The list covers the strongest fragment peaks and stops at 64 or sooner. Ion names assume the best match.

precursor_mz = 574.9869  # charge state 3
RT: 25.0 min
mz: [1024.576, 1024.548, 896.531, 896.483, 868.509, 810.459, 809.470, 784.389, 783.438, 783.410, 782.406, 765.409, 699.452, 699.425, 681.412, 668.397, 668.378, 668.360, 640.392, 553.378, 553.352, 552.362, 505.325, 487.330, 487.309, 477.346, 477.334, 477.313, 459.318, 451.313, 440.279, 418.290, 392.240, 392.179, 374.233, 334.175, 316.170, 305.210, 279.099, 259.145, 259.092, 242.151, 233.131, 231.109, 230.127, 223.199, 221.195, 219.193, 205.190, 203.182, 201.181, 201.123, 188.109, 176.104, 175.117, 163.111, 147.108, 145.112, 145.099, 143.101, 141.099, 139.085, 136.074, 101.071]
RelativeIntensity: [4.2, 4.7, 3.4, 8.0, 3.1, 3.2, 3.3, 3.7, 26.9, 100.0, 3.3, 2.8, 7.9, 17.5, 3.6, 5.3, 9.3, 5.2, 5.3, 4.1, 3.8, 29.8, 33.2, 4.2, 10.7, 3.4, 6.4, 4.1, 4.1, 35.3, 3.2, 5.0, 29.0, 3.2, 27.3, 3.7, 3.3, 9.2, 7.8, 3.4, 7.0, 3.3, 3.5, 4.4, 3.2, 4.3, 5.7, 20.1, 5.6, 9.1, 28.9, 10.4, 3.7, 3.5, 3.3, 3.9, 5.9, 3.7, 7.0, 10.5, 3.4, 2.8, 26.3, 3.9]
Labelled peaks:
y1 +K(itraq8) 451.313
y2 +T 552.362
y3 +F 699.425
b1 +(itraq8)-S 392.240
b2 +L 505.325
b3 +Y 668.378
b4 +D 783.410
b5 +I 896.483
b6 +Q 1024.548
y3-H2O 681.412
y4-H2O 809.470
y4-NH3 810.459
b2-H2O 487.309
b4-H2O 765.409
a2 477.334
a3 640.392
int(LYD) 392.179
Q immonium 101.071
Y immonium 136.074
cleaved tag 305.210
Interpretation: (itraq8)-SLYDIQFTK(itraq8)
Probability correct: 50%
Alternatives: (itraq8)-SLYDLQFTK(itraq8) (50%)
Mass alone cannot separate the I and L versions.
Observed mass: 1721.939 Da

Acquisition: Taxonomy: Arachis hypogaea. Sample conditions: run type: fraction series; material: shell; extract: high-pH reversed-phase peptide fraction; itraq channels: mixed treatment conditions. Cleaved with trypsin. The instrument in this experiment was TripleTOF 5600.